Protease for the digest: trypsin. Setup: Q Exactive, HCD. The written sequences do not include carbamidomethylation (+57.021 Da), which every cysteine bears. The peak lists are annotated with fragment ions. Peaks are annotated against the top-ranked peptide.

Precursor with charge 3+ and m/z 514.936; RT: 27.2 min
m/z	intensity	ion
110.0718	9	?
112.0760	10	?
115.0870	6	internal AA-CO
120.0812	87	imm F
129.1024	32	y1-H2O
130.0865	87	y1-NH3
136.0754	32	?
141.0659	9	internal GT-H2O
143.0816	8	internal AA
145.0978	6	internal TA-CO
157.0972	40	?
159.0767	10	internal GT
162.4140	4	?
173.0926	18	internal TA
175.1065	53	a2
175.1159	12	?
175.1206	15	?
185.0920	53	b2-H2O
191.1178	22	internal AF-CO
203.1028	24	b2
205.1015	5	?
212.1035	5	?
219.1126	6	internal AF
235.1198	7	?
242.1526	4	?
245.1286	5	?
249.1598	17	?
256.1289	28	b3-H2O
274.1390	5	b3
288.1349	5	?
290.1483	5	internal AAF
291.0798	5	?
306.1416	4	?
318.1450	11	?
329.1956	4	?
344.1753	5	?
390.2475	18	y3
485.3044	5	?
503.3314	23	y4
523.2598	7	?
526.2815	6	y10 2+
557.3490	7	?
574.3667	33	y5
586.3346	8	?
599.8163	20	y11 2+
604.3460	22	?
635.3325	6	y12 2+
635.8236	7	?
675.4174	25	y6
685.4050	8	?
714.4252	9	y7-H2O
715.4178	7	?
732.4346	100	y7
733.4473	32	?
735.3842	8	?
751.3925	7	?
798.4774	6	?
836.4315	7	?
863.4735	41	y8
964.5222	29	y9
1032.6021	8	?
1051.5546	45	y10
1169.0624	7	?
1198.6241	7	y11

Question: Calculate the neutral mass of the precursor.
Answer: In daltons, 1541.786, from (m/z − 1.00728) × 3.

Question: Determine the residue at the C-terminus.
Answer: Lysine [K].

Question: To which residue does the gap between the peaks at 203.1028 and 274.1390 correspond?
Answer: Taking the difference yields 71.0362, in agreement with alanine (A), residue mass 71.0371.

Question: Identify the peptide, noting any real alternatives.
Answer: TTAAFSTMGTALSRK, very strong, 99%

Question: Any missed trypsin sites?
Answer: Total missed: 1 (after R14).